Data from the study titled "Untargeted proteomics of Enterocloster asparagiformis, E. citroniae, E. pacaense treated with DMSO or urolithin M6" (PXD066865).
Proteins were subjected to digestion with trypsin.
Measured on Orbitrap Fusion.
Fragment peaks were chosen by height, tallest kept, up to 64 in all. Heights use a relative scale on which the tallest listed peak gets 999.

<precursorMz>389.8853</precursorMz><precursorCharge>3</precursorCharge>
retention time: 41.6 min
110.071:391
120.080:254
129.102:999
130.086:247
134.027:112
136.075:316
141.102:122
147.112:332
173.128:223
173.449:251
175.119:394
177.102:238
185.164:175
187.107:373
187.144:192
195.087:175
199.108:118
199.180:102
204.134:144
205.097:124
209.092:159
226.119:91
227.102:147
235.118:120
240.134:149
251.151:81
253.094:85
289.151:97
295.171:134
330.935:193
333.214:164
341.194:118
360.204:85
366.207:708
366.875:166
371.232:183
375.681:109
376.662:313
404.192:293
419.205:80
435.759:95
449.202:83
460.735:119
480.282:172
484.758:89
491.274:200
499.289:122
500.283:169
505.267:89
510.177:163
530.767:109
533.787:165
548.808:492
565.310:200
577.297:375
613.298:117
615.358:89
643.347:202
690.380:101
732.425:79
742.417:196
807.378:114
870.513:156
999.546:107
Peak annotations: 147.112 y1 +K, 333.214 y2 +K(cm), 480.282 y3 +F, 643.347 y4 +Y, 742.417 y5 +V, 870.513 y6 +K, 435.759 y6²⁺, 999.546 y7 +E, 500.283 y7²⁺, 548.808 y8²⁺ +P, 366.207 y8³⁺, 129.102 y1-H2O, 130.086 y1-NH3, 491.274 y7-H2O²⁺, 141.102 a2, 120.080 imm F, 136.075 imm Y
Proposed peptide: APEKVYFK(cm)K 0.75
Neutral mass: 1166.634 Da